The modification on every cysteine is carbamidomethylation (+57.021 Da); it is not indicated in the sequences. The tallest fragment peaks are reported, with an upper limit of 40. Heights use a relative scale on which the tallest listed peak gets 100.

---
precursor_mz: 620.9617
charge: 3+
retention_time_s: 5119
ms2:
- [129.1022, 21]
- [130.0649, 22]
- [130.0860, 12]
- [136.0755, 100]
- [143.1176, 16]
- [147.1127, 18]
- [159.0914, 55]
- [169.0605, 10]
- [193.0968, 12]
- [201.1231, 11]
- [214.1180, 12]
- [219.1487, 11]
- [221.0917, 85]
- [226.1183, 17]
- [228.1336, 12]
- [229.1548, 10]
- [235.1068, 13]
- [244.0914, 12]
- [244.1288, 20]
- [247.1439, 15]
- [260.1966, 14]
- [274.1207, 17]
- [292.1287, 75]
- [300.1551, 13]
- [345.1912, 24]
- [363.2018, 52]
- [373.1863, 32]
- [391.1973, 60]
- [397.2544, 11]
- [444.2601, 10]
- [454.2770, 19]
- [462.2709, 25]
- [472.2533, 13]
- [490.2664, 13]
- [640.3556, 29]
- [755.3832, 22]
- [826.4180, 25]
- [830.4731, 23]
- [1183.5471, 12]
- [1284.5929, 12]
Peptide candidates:
1. YGAVWTGDNAADWGHLK 0.99
Formula: C85H117N23O25; Explained intensity: 71%; Bond coverage: 12 of 16; Protein: Neutral alpha-glucosidase AB (ganabb, F1Q6Z9); Location: 603-619; Organism: Danio rerio
Fragment matches:
129.1022,y1-H2O
130.0860,y1-NH3
136.0755,imm Y
147.1127,y1
159.0914,imm W
193.0968,a2
221.0917,b2
228.1336,internal-GAV
260.1966,y2
274.1207,b3-H2O
292.1287,b3
363.2018,a4
373.1863,b4-H2O
391.1973,b4
397.2544,y3
454.2770,y4
640.3556,y5
755.3832,y6
826.4180,y7
1183.5471,y11
1284.5929,y12

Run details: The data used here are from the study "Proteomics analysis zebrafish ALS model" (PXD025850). The sample was obtained from Danio rerio. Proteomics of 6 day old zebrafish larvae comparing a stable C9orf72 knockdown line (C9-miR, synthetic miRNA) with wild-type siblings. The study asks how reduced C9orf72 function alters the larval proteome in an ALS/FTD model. The proteins had been digested by trypsin. Acquisition was done on Q Exactive.